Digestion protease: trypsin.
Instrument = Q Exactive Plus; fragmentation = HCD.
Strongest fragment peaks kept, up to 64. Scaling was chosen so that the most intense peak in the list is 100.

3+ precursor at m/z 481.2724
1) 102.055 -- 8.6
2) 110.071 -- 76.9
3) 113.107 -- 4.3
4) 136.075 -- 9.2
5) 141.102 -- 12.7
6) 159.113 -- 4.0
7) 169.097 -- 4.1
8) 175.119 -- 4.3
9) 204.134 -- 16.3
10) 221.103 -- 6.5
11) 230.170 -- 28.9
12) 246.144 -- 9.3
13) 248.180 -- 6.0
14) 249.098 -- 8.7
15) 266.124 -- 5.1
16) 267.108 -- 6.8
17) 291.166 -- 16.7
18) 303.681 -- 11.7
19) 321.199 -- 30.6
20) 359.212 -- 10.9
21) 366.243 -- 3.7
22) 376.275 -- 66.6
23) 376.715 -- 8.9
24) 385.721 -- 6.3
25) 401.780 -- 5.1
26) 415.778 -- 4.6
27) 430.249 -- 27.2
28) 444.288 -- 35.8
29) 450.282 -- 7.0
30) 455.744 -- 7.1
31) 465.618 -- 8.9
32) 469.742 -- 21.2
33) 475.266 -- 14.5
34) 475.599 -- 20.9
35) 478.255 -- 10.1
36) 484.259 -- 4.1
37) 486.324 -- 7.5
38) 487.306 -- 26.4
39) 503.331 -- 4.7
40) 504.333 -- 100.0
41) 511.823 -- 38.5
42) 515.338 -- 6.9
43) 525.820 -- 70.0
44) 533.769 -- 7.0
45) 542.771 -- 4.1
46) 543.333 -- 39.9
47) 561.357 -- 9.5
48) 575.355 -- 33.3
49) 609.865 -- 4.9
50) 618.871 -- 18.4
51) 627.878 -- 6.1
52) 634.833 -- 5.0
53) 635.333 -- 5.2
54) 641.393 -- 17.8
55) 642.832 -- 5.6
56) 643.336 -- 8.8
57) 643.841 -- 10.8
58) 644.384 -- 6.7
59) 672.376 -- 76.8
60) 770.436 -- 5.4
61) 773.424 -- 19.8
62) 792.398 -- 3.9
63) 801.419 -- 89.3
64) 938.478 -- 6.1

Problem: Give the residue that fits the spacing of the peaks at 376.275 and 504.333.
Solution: A difference of 128.058 is observed; it matches glutamine (Q), residue mass 128.059.

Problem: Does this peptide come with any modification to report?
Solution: Yes. On the peptide: a TMT 6/10/11-plex tag on the N-terminus and a TMT 6/10/11-plex tag on K8.

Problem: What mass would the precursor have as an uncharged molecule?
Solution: It comes to 1440.795 Da, via (m/z − 1.00728) × 3.

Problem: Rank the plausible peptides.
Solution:
1. [TMT6plex]-EALEEHQK[TMT6plex], 99%

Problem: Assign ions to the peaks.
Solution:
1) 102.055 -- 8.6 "imm. E"
2) 110.071 -- 76.9 "imm. H"
3) 113.107 -- 4.3 "n/a"
4) 136.075 -- 9.2 "n/a"
5) 141.102 -- 12.7 "n/a"
6) 159.113 -- 4.0 "n/a"
7) 169.097 -- 4.1 "n/a"
8) 175.119 -- 4.3 "n/a"
9) 204.134 -- 16.3 "n/a"
10) 221.103 -- 6.5 "n/a"
11) 230.170 -- 28.9 "cleaved tag"
12) 246.144 -- 9.3 "n/a"
13) 248.180 -- 6.0 "n/a"
14) 249.098 -- 8.7 "int EH-H2O"
15) 266.124 -- 5.1 "int HQ"
16) 267.108 -- 6.8 "int EH"
17) 291.166 -- 16.7 "n/a"
18) 303.681 -- 11.7 "n/a"
19) 321.199 -- 30.6 "y3++"
20) 359.212 -- 10.9 "b1"
21) 366.243 -- 3.7 "n/a"
22) 376.275 -- 66.6 "y1"
23) 376.715 -- 8.9 "y4-H2O++"
24) 385.721 -- 6.3 "y4++"
25) 401.780 -- 5.1 "n/a"
26) 415.778 -- 4.6 "n/a"
27) 430.249 -- 27.2 "b2"
28) 444.288 -- 35.8 "n/a"
29) 450.282 -- 7.0 "n/a"
30) 455.744 -- 7.1 "n/a"
31) 465.618 -- 8.9 "n/a"
32) 469.742 -- 21.2 "b6++"
33) 475.266 -- 14.5 "parent-H2O+++"
34) 475.599 -- 20.9 "parent-NH3+++"
35) 478.255 -- 10.1 "n/a"
36) 484.259 -- 4.1 "n/a"
37) 486.324 -- 7.5 "y2-H2O"
38) 487.306 -- 26.4 "y2-NH3"
39) 503.331 -- 4.7 "n/a"
40) 504.333 -- 100.0 "y2"
41) 511.823 -- 38.5 "n/a"
42) 515.338 -- 6.9 "a3"
43) 525.820 -- 70.0 "n/a"
44) 533.769 -- 7.0 "b7++"
45) 542.771 -- 4.1 "n/a"
46) 543.333 -- 39.9 "b3"
47) 561.357 -- 9.5 "n/a"
48) 575.355 -- 33.3 "n/a"
49) 609.865 -- 4.9 "n/a"
50) 618.871 -- 18.4 "n/a"
51) 627.878 -- 6.1 "n/a"
52) 634.833 -- 5.0 "n/a"
53) 635.333 -- 5.2 "n/a"
54) 641.393 -- 17.8 "y3"
55) 642.832 -- 5.6 "n/a"
56) 643.336 -- 8.8 "n/a"
57) 643.841 -- 10.8 "n/a"
58) 644.384 -- 6.7 "a4"
59) 672.376 -- 76.8 "b4"
60) 770.436 -- 5.4 "y4"
61) 773.424 -- 19.8 "a5"
62) 792.398 -- 3.9 "n/a"
63) 801.419 -- 89.3 "b5"
64) 938.478 -- 6.1 "b6"

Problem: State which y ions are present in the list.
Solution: y1, y2, y3 and y4.

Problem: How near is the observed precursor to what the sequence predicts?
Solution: The m/z should be 481.2732 in theory, so the error is -1.7 ppm.

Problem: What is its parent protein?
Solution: Ribosomal protein S15-like protein (CTHT_0006540, G0RYF8, Chaetomium thermophilum), residues 157 to 164.